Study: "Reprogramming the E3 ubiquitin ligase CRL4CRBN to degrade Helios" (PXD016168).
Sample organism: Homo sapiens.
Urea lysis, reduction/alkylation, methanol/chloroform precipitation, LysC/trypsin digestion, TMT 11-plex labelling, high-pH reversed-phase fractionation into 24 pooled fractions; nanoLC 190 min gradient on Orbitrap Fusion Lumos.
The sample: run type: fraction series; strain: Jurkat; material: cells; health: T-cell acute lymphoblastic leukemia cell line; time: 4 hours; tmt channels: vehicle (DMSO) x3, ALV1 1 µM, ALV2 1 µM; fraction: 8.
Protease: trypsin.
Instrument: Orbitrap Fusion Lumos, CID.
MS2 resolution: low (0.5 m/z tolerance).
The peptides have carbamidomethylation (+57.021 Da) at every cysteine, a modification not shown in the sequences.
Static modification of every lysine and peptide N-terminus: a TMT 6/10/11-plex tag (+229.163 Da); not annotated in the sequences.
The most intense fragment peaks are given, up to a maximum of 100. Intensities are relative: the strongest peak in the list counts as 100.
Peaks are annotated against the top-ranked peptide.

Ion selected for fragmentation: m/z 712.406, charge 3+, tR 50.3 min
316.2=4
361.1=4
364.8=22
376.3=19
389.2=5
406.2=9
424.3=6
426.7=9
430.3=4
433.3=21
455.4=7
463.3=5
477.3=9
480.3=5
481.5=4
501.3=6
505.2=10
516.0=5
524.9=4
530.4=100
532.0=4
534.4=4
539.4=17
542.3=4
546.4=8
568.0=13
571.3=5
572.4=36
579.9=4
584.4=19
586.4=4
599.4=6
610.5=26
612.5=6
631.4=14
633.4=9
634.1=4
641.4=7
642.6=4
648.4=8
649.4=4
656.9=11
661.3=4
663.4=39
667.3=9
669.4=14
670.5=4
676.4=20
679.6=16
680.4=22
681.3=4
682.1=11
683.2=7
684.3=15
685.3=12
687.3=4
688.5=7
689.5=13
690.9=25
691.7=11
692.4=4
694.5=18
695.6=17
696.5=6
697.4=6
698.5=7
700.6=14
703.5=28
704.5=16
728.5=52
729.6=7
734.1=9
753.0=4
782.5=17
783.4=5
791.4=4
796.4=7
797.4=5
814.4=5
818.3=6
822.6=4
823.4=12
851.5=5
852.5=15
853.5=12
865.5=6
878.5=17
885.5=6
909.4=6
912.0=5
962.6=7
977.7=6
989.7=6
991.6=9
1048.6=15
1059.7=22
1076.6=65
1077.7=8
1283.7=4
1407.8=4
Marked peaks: y1 +K (376.3), y2 +T (477.3), y3 +G (534.4), y4 +P (631.4), y4++ (316.2), y5 +P (728.5), y5++ (364.8), y6 +H (865.5), y6++ (433.3), y7 +P (962.6), y8 +P (1059.7), y9++ +V (579.9), y10+++ +G (406.2), y11++ +P (656.9), y13++ +PG (734.1), y14++ +P (782.5), b2 +AE (430.3), b3 +A (501.3), b4 +A (572.4), b5 +P (669.4), b7 +PG (823.4), b9 +PG (977.7), b10 +V (1076.6), b13 +PPH (1407.8), b14++ +P (753.0), b9-H2O++ (480.3), a5 (641.4), b5 13C (670.5), y5 13C (729.6), b10 13C (1077.7)
Top candidate: AEAAPPGPGVPPHPPGTK
Conf.: high
Modified residues: only the fixed ones
Theoretical neutral mass: 2134.1941 Da
Backbone bonds with an ion: 15 of 17
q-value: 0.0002
Observed mass: 2134.196 Da
Order taken from the database: A1-E2, P6-G7